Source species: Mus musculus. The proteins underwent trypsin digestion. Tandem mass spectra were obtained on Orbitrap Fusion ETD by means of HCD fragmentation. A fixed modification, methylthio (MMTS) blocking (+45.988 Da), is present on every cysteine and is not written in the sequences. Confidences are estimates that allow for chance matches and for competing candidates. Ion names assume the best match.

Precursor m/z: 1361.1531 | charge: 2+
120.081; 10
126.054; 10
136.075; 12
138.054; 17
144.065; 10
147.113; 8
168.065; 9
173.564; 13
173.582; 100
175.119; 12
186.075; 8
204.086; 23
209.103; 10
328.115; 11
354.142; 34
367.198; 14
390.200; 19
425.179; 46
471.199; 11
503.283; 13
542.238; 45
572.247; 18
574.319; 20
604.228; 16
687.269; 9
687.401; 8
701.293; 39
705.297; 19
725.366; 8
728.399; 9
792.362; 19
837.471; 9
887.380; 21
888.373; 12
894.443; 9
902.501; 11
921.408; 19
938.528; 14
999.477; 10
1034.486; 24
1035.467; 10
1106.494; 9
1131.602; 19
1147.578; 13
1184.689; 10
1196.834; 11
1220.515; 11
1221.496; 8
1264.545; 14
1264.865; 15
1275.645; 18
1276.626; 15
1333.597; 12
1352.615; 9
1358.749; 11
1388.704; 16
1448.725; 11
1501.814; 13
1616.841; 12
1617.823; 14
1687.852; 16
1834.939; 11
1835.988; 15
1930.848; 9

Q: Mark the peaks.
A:
425.179,b4
701.293,b6
354.142,b3
1034.486,y8
887.380,b7
921.408,y7
792.362,y6
1275.645,y10
572.247,b5
1388.704,y11
1687.852,y14
1501.814,y12
1147.578,y9
1616.841,y13
175.119,y1
1333.597,b11
1220.515,b10
1834.939,y15
120.081,F immonium
1352.615,p-NH3²⁺

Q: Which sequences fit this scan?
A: DTHAFEWFADLLQLLETQMQER (secure)
Probable second peptide in the scan: IVPDDFETMLNSNINDLLMVTYLANLTQSQIALNEK/3 at m/z 1361.02, with y1 147.113, y3 390.200, y4 503.283, y5 574.319, y6 687.401, y8 902.501, y10 1131.602